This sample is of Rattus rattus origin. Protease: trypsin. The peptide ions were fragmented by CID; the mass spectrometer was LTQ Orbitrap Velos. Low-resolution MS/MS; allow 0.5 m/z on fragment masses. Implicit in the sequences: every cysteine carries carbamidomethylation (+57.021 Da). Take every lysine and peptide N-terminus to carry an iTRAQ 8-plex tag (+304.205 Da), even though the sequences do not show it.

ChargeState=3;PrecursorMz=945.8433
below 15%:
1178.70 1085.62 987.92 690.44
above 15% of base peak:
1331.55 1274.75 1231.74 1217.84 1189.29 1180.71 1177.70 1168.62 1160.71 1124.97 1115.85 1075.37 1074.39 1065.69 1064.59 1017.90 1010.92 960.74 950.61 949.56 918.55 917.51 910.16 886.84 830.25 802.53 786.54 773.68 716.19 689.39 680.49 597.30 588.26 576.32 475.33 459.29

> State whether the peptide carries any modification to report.
None.

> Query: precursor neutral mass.
2834.508 Da, found by subtracting 1.00728 from the m/z and multiplying the difference by 3.

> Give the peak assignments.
{"459.29": "y4", "588.26": "y5 +E", "689.39": "y6 +T", "802.53": "y7 +I", "917.51": "y8 +D", "1064.59": "y9 +F", "1177.70": "y10 +I", "475.33": "b2 +AV", "576.32": "b3 +T", "786.54": "b5 +PL", "949.56": "b6 +Y", "1231.74": "b9 +PAN", "680.49": "b10++ +Q", "716.19": "b11++ +A", "773.68": "b12++ +D", "830.25": "b13++ +I", "886.84": "b14++ +I", "1017.90": "b16++ +FD", "1074.39": "b17++ +I", "1124.97": "b18++ +T", "1189.29": "b19++ +E", "1217.84": "b20++ +G", "1274.75": "b21++ +N", "1331.55": "b22++ +L", "1160.71": "y10-NH3", "1115.85": "b18-H2O++", "690.44": "y6 isotope", "918.55": "y8 isotope", "950.61": "b6 isotope", "1065.69": "y9 isotope", "1178.70": "y10 isotope"}

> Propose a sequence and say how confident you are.
#1 AVTPLYPANQADIIFDITEGNLR (0.99)